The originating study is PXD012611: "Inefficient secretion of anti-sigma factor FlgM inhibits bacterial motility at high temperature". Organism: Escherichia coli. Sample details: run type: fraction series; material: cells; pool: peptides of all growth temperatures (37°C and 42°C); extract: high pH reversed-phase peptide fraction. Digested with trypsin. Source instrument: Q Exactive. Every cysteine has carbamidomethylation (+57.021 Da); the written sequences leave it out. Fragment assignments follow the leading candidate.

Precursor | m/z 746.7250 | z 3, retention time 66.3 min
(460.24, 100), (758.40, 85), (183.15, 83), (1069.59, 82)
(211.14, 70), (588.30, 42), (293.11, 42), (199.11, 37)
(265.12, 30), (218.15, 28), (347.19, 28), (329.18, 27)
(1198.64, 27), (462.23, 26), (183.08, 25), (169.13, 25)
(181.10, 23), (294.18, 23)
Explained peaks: 460.24 y4; 588.30 y6 +GA; 758.40 y8 +GI; 1069.59 y11 +PTL; 1198.64 y12 +E; 293.11 b2 +YE; 265.12 a2; 181.10 int. PT-H2O; 183.15 int. PI-CO; 199.11 int. PT; 211.14 int. PI
Hits:
1. YEPIPVQNVEPTLGIGAPTDK [strong]
Modified residues: none; Elemental formula: C101H160N24O33; Calculated monoisotopic mass: 2237.1580 Da; Matched intensity: 77%; Cleavages seen: 6 of 20; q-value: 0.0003; Protein match: tRNA hydroxylation protein P (trhP, P76403); Residues: 218-238; Species: Escherichia coli; Observed mass: 2237.153 Da; Stretches of unproven order: Y1-E2, P3-V9, P11-L13, G14-I15, G16-A17, P18-K21